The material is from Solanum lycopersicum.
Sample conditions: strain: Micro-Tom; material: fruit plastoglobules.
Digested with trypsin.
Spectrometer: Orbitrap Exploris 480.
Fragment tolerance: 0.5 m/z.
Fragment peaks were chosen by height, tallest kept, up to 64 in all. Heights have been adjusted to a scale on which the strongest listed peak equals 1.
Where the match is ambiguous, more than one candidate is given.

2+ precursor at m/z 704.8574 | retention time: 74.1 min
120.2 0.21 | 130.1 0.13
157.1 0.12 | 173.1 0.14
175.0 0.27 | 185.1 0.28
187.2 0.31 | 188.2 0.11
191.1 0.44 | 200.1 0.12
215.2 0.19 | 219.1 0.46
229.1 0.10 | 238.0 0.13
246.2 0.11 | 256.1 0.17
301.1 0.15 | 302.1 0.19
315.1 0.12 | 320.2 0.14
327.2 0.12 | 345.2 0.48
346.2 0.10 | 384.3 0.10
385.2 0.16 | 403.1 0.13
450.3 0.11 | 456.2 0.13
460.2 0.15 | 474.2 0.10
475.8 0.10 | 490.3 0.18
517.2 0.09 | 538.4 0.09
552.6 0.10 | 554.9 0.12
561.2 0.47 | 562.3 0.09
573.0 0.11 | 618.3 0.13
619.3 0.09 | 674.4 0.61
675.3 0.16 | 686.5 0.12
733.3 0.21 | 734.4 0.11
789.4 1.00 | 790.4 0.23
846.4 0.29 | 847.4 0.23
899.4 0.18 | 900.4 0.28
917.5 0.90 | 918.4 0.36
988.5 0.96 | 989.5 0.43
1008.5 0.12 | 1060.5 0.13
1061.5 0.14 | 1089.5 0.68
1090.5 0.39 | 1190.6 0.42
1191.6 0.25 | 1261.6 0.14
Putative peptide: FATTAQDITDVAR
ID confidence: confident, 99%
Share of listed intensity explained: 66% | Bond coverage: 12 of 12 | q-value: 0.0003 | Protein: shikimate dehydrogenase (NADP(+)) (LOC543548, O65917) | Residues: 189-201 | Species: Solanum lycopersicum | Measured neutral mass: 1407.700 Da
Identified fragments:
mz,ion
175.0,y1
246.2,y2
345.2,y3
460.2,y4
561.2,y5
674.4,y6
789.4,y7
917.5,y8
988.5,y9
1089.5,y10
1190.6,y11
1261.6,y12
219.1,b2
320.2,b3
157.1,y1-H2O
229.1,y2-NH3
327.2,y3-H2O
900.4,y8-NH3
302.1,b3-H2O
403.1,b4-H2O
474.2,b5-H2O
191.1,a2
562.3,y5 iso1
675.3,y6 iso1
790.4,y7 iso1
918.4,y8 iso1
989.5,y9 iso1
1090.5,y10 iso1
1191.6,y11 iso1